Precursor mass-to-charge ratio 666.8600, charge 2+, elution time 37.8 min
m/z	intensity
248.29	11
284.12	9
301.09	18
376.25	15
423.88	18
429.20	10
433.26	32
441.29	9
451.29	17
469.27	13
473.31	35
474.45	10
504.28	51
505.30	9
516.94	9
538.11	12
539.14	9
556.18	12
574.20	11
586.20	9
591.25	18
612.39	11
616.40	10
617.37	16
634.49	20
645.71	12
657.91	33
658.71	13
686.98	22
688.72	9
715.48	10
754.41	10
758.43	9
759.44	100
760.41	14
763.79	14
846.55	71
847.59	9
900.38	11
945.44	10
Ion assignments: 376.25 is y1 +K[TMT6plex] | 433.26 is y2 +G | 504.28 is y3 +A | 591.25 is y4 +S | 759.44 is y6 +PA | 846.55 is y7 +S | 423.88 is y7^2 | 945.44 is y8 +V | 473.31 is y8^2 | 516.94 is y9^2 +S | 301.09 is b2 +WN | 574.20 is b5 +SVS | 900.38 is b9 | 284.12 is b2-17 | 469.27 is b4-18 | 556.18 is b5-18 | 657.91 is parent-18^2 | 505.30 is y3 isotope | 760.41 is y6 isotope | 847.59 is y7 isotope
Putative peptide: WNSVSPASAGK[TMT6plex]
Confidence: firm, 99%
Formula: C56[13C]4H94N15[15N]O18; Matched intensity: 67%; Cleavages seen: 8 of 10; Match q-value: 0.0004; Residues whose order the peaks leave open: W1-N2, P6-A7

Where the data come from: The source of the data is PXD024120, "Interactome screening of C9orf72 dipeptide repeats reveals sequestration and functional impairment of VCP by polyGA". The material is from Homo sapiens. The sample: strain: HEK293T; material: cells; extract: streptavidin pull-down of biotinylated proteins; mixed conditions: BioID2 alone, BioID2-polyGP, -polyGA, -polyPA, -polyGR, -polyPR, pools. Enzyme used for proteolysis: trypsin. MS instrument: Orbitrap Fusion Lumos | fragmentation: CID. MS2 resolution: low (0.5 m/z tolerance).